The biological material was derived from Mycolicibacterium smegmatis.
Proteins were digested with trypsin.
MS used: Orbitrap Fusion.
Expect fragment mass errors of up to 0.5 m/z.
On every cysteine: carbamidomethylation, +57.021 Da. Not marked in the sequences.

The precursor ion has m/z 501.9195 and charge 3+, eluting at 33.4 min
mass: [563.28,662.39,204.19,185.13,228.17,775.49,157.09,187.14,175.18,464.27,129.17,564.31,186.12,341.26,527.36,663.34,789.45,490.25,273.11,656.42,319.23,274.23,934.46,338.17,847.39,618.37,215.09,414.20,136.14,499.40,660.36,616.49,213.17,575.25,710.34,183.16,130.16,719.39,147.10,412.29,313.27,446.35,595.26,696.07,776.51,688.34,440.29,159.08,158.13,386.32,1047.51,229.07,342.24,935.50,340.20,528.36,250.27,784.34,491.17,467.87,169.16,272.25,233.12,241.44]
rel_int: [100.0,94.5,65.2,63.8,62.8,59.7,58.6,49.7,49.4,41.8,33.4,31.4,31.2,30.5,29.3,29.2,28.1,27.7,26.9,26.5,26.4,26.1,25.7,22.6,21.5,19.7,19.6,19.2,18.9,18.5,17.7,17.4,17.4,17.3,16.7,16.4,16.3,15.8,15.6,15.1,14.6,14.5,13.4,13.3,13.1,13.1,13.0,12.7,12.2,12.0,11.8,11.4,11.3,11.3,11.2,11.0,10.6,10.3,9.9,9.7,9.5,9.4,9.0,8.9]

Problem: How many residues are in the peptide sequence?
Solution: It contains 14 residues.

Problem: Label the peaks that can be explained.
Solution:
m/z 147.10: y1 +K
m/z 204.19: y2 +G
m/z 319.23: y3 +D
m/z 595.26: y5 +YI
m/z 710.34: y6 +D
m/z 847.39: y7 +H
m/z 934.46: y8 +S
m/z 467.87: y8++
m/z 1047.51: y9 +L
m/z 660.36: y12++ +SGQ
m/z 696.07: y13++ +A
m/z 464.27: y13+++
m/z 185.13: b2 +LA
m/z 272.25: b3 +S
m/z 129.17: y1-H2O
m/z 187.14: y2-NH3
m/z 440.29: b5-NH3
m/z 446.35: b9-H2O++
m/z 157.09: a2
m/z 136.14: immonium Y
m/z 935.50: y8 isotope

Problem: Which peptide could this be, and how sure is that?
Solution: {"LASGQLSHDYIDGK": "very strong"}

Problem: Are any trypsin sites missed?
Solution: No missed cleavages.

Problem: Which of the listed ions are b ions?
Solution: b2 and b3.

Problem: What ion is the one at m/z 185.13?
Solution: Identity of m/z 185.13: b2 - the first 2 residues (LA), charge 1+.

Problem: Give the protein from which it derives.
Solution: Orotate phosphoribosyltransferase (pyrE, I7GB03), residues 32 to 45.